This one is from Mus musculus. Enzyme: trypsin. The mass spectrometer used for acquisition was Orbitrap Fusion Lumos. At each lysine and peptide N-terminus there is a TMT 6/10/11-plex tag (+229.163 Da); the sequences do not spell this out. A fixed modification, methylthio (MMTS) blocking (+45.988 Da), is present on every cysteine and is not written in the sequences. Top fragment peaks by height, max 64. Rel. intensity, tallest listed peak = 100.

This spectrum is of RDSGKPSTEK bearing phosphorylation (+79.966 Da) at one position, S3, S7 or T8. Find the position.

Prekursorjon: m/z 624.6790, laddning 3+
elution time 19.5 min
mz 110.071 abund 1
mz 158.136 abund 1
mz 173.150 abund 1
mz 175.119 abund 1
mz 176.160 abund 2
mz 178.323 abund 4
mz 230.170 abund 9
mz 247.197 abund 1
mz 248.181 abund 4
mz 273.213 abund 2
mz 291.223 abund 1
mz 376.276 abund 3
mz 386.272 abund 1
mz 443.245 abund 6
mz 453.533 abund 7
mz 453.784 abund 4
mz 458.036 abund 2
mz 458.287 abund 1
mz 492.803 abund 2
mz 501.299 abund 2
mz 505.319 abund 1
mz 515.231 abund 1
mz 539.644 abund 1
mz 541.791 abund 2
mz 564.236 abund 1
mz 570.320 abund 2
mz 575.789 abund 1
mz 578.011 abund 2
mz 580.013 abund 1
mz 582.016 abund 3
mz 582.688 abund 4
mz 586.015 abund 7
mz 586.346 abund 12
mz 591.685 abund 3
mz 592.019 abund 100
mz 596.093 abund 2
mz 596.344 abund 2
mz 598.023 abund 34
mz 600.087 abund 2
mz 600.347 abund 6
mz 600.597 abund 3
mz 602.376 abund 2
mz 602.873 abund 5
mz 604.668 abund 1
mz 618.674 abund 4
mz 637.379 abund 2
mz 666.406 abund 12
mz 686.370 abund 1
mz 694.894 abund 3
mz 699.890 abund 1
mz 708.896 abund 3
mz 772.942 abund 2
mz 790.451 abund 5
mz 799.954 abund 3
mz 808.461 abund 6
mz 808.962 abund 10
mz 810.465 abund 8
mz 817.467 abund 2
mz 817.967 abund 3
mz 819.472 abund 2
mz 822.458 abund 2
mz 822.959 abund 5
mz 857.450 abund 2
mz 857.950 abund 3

Modification site S3, peptide RDS(ph)GKPSTEK. For b5++ at 541.791, y7++ at 602.873 and y5 at 790.451, S3 gives a match and placement on S7 gives none. There is a fit between b5++ at 541.791, y7++ at 602.873 and y5 at 790.451 and S3, and none between b5++ at 541.791, y7++ at 602.873 and y5 at 790.451 and T8.

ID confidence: near certain
Peak annotations:
parent-H3PO4+++: 592.019
intact tag: 230.170
y5: 790.451
y7++: 602.873
parent-H2O+++: 618.674
y1: 376.276
y9-H3PO4++: 694.894
b5++: 541.791
y8-H3PO4++: 637.379
b2: 501.299
b5-H3PO4++: 492.803
b3-H3PO4: 570.320
b1: 386.272
y8++: 686.370
y2: 505.319
b9-H3PO4++: 699.890